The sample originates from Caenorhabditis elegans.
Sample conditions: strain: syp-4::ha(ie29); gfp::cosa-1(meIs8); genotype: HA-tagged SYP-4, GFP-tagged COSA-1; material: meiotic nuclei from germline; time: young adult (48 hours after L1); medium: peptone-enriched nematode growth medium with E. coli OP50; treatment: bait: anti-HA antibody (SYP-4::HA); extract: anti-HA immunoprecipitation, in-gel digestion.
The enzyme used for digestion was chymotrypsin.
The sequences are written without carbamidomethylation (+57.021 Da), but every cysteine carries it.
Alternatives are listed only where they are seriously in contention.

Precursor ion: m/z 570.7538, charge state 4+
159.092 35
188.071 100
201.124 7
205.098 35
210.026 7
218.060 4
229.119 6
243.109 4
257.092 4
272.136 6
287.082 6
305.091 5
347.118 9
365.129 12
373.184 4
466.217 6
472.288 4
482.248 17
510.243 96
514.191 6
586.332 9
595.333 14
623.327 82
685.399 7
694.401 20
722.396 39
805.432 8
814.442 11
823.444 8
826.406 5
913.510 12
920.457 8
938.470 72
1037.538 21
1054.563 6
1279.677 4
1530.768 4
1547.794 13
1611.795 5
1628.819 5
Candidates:
#1 RDTHLVTDVKNQGM[Oxidation]CGSCW (99%)
PTMs: oxidation on M14 | Elemental formula: C92H146N30O32S3 | Calculated mass: 2278.9882 Da | Precursor mass error: -0.9 ppm | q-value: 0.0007 | From protein: Cathepsin L-like (cpl-1, O45734) | Residues: 127-145 | Precursor neutral mass: 2278.986 Da | Stretches of unproven order: R1-D2, K10-N11, Q12-M14, C15-S17
Labelled peaks:
b4: 510.243
b5: 623.327
b8: 938.470
b6: 722.396
W immonium: 159.092
y1: 205.098
b9: 1037.538
a6: 694.401
a4: 482.248
a5: 595.333
b14-CH4SO: 1547.794
y2: 365.129
y2-H2O: 347.118
b7-H2O: 805.432
b7: 823.444
b8-H2O: 920.457
internal VT: 201.124
b2: 272.136
internal CGS-H2O: 287.082
internal CGS: 305.091
b14: 1611.795
b3: 373.184
internal NQ: 243.109
internal CG: 218.060
b11: 1279.677